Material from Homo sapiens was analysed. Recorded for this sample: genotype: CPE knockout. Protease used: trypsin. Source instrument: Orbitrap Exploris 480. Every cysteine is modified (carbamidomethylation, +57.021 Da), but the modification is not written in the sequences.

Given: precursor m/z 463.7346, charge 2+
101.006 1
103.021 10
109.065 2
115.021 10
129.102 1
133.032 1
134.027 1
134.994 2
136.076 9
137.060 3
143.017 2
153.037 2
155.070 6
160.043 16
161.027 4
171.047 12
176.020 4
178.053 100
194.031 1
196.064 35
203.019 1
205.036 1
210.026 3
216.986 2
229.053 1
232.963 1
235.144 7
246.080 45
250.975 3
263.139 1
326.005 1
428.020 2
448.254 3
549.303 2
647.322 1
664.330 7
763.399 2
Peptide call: YVDTPFGK, probability 85%
Precursor error: +0.1 ppm
Share of listed intensity explained: 11%
Cleavages seen: 4 of 7
Organism: Homo sapiens
Precursor neutral mass: 925.455 Da
What each peak is:
101.006 1 ?
103.021 10 ?
109.065 2 ?
115.021 10 ?
129.102 1 y1-H2O
133.032 1 ?
134.027 1 ?
134.994 2 ?
136.076 9 immonium Y
137.060 3 ?
143.017 2 ?
153.037 2 ?
155.070 6 ?
160.043 16 ?
161.027 4 ?
171.047 12 ?
176.020 4 ?
178.053 100 ?
194.031 1 ?
196.064 35 ?
203.019 1 ?
205.036 1 ?
210.026 3 ?
216.986 2 ?
229.053 1 ?
232.963 1 ?
235.144 7 a2
246.080 45 ?
250.975 3 ?
263.139 1 b2
326.005 1 ?
428.020 2 ?
448.254 3 y4
549.303 2 y5
647.322 1 ?
664.330 7 y6
763.399 2 y7